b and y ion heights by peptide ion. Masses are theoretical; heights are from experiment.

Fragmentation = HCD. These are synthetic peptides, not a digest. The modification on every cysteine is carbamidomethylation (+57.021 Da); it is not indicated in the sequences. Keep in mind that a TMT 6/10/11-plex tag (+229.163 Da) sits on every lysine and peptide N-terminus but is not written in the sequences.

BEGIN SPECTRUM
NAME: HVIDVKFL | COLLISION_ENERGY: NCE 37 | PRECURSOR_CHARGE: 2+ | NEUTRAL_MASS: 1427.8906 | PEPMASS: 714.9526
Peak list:
1. 367.229, 100 b1
2. 466.298, 61 b2
3. 575.871, 33 b6²⁺
4. 579.382, 25 b3
5. 636.428, 30 y3
6. 649.405, 17 b7²⁺
7. 694.409, 73 b4
8. 735.497, 55 y4
9. 793.477, 17 b5
10. 850.524, 28 y5
11. 963.608, 36 y6
12. 1062.676, 31 y7
END SPECTRUM

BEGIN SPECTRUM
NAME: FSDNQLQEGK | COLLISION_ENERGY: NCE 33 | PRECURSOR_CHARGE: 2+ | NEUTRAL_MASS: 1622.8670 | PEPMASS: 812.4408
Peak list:
1. 376.276, 20 y1
2. 377.239, 44 b1
3. 433.297, 80 y2
4. 464.271, 16 b2
5. 562.340, 43 y3
6. 579.298, 100 b3
7. 690.398, 43 y4
8. 693.341, 20 b4
9. 821.399, 44 b5
10. 931.541, 10 y6
11. 934.483, 30 b6
12. 1045.584, 52 y7
13. 1062.542, 21 b7
14. 1160.611, 7 y8
15. 1191.584, 23 b8
16. 1247.643, 27 y9
17. 1248.606, 14 b9
END SPECTRUM

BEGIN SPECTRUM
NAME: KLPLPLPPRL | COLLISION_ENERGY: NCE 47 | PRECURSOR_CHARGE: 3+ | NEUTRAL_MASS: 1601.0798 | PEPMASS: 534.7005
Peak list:
1. 241.658, 3 y4²⁺
2. 288.203, 4 y2
3. 294.218, 82 b1²⁺
4. 350.760, 100 b2²⁺
5. 385.256, 6 y3
6. 399.286, 22 b3²⁺
7. 455.828, 80 b4²⁺
8. 482.309, 47 y4
9. 504.355, 6 b5²⁺
10. 560.897, 8 b6²⁺
11. 587.428, 21 b1
12. 595.393, 7 y5
13. 692.445, 39 y6
14. 700.512, 7 b2
15. 797.565, 1 b3
16. 805.529, 4 y7
17. 902.582, 17 y8
18. 910.649, 3 b4
19. 1015.666, 4 y9
END SPECTRUM

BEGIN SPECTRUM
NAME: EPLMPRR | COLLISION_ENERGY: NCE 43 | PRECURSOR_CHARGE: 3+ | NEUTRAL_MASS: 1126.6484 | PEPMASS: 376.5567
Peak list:
1. 166.114, 1 y2²⁺
2. 175.119, 74 y1
3. 214.640, 7 y3²⁺
4. 280.160, 2 y4²⁺
5. 331.220, 26 y2
6. 359.213, 100 b1
7. 385.229, 15 y6²⁺
8. 428.273, 13 y3
9. 456.266, 46 b2
10. 559.313, 3 y4
11. 569.350, 16 b3
12. 672.397, 3 y5
END SPECTRUM

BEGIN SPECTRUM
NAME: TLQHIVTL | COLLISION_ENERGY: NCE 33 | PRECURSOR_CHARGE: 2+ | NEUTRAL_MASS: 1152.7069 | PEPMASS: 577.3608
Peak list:
1. 233.150, 11 y2
2. 332.218, 1 y3
3. 355.213, 100 b4²⁺
4. 355.713, 23 y6²⁺
5. 411.755, 56 b5²⁺
6. 412.255, 17 y7²⁺
7. 444.302, 2 b2
8. 461.290, 25 b6²⁺
9. 511.813, 6 b7²⁺
10. 572.361, 27 b3
11. 709.419, 27 b4
12. 710.420, 7 y6
13. 822.503, 5 b5
14. 823.504, 2 y7
15. 921.572, 1 b6
END SPECTRUM

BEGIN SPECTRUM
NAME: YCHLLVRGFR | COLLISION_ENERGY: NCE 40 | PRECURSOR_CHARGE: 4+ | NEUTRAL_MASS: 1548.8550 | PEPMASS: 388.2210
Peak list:
1. 175.119, 55 y1
2. 268.159, 4 y4²⁺
3. 317.693, 14 y5²⁺
4. 322.187, 8 y2
5. 333.207, 5 y8³⁺
6. 345.665, 13 b3²⁺
7. 374.235, 50 y6²⁺
8. 379.209, 41 y3
9. 393.234, 100 b1
10. 402.207, 3 b4²⁺
11. 430.777, 49 y7²⁺
12. 499.306, 8 y8²⁺
13. 535.310, 2 y4
14. 553.264, 64 b2
15. 579.322, 4 y9²⁺
16. 634.378, 3 y5
17. 690.323, 14 b3
18. 747.462, 3 y6
19. 860.547, 1 y7
END SPECTRUM

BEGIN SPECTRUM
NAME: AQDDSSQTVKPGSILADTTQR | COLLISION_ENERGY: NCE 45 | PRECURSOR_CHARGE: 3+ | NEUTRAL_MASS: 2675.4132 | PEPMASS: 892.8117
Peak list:
1. 175.119, 48 y1
2. 301.207, 40 b1
3. 303.178, 9 y2
4. 404.225, 9 y3
5. 429.266, 25 b2
6. 505.273, 100 y4
7. 544.293, 48 b3
8. 620.300, 9 y5
9. 659.320, 72 b4
10. 691.337, 8 y6
11. 746.352, 24 b5
12. 758.438, 3 y12²⁺
13. 759.912, 17 b10²⁺
14. 804.421, 11 y7
15. 807.972, 2 y13²⁺
16. 833.384, 22 b6
17. 836.949, 2 b12²⁺
18. 880.465, 6 b13²⁺
19. 917.505, 6 y8
20. 937.007, 2 b14²⁺
21. 961.442, 28 b7
22. 993.549, 1 b15²⁺
23. 1004.537, 5 y9
24. 1009.558, 1 y17²⁺
25. 1061.559, 10 y10
26. 1062.490, 21 b8
27. 1086.581, 1 b17²⁺
28. 1158.611, 57 y11
29. 1161.558, 12 b9
30. 1515.869, 4 y12
31. 1614.938, 1 y13
END SPECTRUM

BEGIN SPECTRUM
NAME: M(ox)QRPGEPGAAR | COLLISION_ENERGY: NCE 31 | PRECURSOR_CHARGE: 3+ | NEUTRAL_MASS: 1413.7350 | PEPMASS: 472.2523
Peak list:
1. 175.119, 47 y1
2. 236.137, 26 y5²⁺
3. 246.156, 3 y2
4. 317.193, 6 y3
5. 331.186, 24 b3²⁺
6. 374.215, 6 y4
7. 377.206, 7 b1
8. 377.696, 12 y8²⁺
9. 455.746, 5 y9²⁺
10. 471.267, 100 y5
11. 472.745, 35 b6²⁺
12. 505.264, 48 b2
13. 519.776, 24 y10²⁺
14. 549.782, 12 b8²⁺
15. 585.300, 26 b9²⁺
16. 600.310, 5 y6
17. 620.819, 27 b10²⁺
18. 657.331, 7 y7
19. 754.384, 52 y8
END SPECTRUM

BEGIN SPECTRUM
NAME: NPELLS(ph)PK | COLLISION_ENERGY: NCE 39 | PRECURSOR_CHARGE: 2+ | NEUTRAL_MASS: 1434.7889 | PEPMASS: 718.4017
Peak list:
1. 344.213, 89 b1
2. 376.276, 33 y1
3. 441.266, 6 b2
4. 473.328, 100 y2
5. 570.308, 37 b3
6. 683.393, 28 b4
7. 796.477, 11 b5
8. 866.495, 8 y5
END SPECTRUM